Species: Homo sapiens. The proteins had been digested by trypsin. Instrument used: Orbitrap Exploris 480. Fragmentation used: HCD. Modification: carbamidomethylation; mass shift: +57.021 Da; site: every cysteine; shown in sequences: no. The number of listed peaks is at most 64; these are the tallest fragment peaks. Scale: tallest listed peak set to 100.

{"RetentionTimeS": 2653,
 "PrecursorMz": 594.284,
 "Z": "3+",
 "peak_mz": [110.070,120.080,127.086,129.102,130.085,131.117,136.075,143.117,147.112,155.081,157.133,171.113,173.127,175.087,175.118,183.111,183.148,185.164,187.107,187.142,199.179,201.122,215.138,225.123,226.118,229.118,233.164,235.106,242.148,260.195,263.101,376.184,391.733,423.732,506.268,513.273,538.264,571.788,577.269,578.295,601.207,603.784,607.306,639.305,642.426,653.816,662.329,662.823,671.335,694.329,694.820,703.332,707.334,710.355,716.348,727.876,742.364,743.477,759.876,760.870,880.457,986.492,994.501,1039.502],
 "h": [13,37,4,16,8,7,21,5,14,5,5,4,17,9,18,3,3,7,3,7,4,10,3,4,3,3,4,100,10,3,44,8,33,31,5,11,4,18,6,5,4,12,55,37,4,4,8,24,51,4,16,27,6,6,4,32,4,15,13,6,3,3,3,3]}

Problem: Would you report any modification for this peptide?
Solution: Yep: oxidation on M14.

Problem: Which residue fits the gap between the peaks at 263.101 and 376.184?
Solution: Gap: 113.083 | Match: leucine or isoleucine (L/I) | Residue mass: 113.084

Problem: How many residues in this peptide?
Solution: It contains 15 residues.

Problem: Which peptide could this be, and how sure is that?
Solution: DFLQAMNDIRPSAM(+15.99)R (very strong, 99%)

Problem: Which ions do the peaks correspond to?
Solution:
| m/z | ion |
|---|---|
| 175.12 | y1+ |
| 577.27 | y5+ |
| 423.73 | y7++ |
| 538.26 | y9++ |
| 603.78 | y10++ |
| 639.31 | y11++ |
| 703.33 | y12++ |
| 759.88 | y13++ |
| 263.10 | b2+ |
| 376.18 | b3+ |
| 513.27 | y5-CH4SO+ |
| 716.35 | y6-NH3+ |
| 391.73 | y7-CH4SO++ |
| 506.27 | y9-CH4SO++ |
| 571.79 | y10-CH4SO++ |
| 607.31 | y11-CH4SO++ |
| 671.34 | y12-CH4SO++ |
| 694.33 | y12-H2O++ |
| 694.82 | y12-NH3++ |
| 727.88 | y13-CH4SO++ |
| 235.11 | a2+ |
| 201.12 | internal-DI-CO |
| 229.12 | internal-DI |
| 242.15 | internal-LQ |
| 120.08 | imm. F |

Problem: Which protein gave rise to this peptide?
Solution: ATPase family gene 2 protein homolog A (AFG2A, Q8NB90), residues 601 to 615.

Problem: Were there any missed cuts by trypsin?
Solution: Missed sites: 0.